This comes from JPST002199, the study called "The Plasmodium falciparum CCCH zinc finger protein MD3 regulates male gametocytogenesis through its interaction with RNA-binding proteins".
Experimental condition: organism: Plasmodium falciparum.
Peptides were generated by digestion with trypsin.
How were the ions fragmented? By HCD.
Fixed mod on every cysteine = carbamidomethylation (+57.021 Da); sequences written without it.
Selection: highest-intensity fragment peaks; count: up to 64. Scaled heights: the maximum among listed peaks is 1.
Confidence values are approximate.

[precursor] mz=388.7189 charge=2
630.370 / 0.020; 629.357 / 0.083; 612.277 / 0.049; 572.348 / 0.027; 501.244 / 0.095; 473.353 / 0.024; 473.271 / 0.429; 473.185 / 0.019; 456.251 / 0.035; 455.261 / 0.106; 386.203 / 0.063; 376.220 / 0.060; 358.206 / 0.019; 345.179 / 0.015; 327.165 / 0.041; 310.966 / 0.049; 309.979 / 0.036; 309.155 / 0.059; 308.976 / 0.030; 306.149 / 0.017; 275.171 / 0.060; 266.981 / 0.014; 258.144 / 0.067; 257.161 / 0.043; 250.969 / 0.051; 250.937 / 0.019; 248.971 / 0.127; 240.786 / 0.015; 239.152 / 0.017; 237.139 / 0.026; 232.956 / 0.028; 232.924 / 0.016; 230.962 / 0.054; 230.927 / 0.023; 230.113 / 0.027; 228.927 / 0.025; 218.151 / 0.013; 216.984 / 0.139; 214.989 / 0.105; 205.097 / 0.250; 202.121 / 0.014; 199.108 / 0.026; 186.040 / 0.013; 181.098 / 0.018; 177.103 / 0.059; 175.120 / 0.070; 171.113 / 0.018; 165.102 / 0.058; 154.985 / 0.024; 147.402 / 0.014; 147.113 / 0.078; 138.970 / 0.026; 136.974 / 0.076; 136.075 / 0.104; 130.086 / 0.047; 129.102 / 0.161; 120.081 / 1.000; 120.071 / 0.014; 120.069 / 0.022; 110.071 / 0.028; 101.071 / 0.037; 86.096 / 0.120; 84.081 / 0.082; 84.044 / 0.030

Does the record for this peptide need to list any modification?
None to report.

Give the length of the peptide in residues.
7 residues.

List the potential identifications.
FGVPTQK
Confidence in the match: 99%
Alternatives: none

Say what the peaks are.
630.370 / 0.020 n/a; 629.357 / 0.083 y6; 612.277 / 0.049 n/a; 572.348 / 0.027 n/a; 501.244 / 0.095 n/a; 473.353 / 0.024 n/a; 473.271 / 0.429 y4; 473.185 / 0.019 n/a; 456.251 / 0.035 n/a; 455.261 / 0.106 y4-H2O; 386.203 / 0.063 n/a; 376.220 / 0.060 y3; 358.206 / 0.019 y3-H2O; 345.179 / 0.015 n/a; 327.165 / 0.041 PTQ internal; 310.966 / 0.049 n/a; 309.979 / 0.036 n/a; 309.155 / 0.059 PTQ-H2O internal; 308.976 / 0.030 n/a; 306.149 / 0.017 n/a; 275.171 / 0.060 y2; 266.981 / 0.014 n/a; 258.144 / 0.067 y2-NH3; 257.161 / 0.043 y2-H2O; 250.969 / 0.051 n/a; 250.937 / 0.019 n/a; 248.971 / 0.127 n/a; 240.786 / 0.015 n/a; 239.152 / 0.017 n/a; 237.139 / 0.026 y4²⁺; 232.956 / 0.028 n/a; 232.924 / 0.016 n/a; 230.962 / 0.054 n/a; 230.927 / 0.023 n/a; 230.113 / 0.027 TQ internal; 228.927 / 0.025 n/a; 218.151 / 0.013 n/a; 216.984 / 0.139 n/a; 214.989 / 0.105 n/a; 205.097 / 0.250 b2; 202.121 / 0.014 n/a; 199.108 / 0.026 PT internal; 186.040 / 0.013 n/a; 181.098 / 0.018 PT-H2O internal; 177.103 / 0.059 a2; 175.120 / 0.070 n/a; 171.113 / 0.018 PT-CO internal; 165.102 / 0.058 n/a; 154.985 / 0.024 n/a; 147.402 / 0.014 n/a; 147.113 / 0.078 y1; 138.970 / 0.026 n/a; 136.974 / 0.076 n/a; 136.075 / 0.104 n/a; 130.086 / 0.047 y1-NH3; 129.102 / 0.161 y1-H2O; 120.081 / 1.000 imm(F); 120.071 / 0.014 n/a; 120.069 / 0.022 n/a; 110.071 / 0.028 n/a; 101.071 / 0.037 imm(Q); 86.096 / 0.120 n/a; 84.081 / 0.082 imm(K-NH3); 84.044 / 0.030 imm(Q-NH3)

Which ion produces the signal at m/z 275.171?
Assignment for m/z 275.171: y2, i.e. the last 2 residues (QK), charge 1+.

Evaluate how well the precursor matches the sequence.
Taking 388.7187 as the calculated m/z, the error equals +0.5 ppm.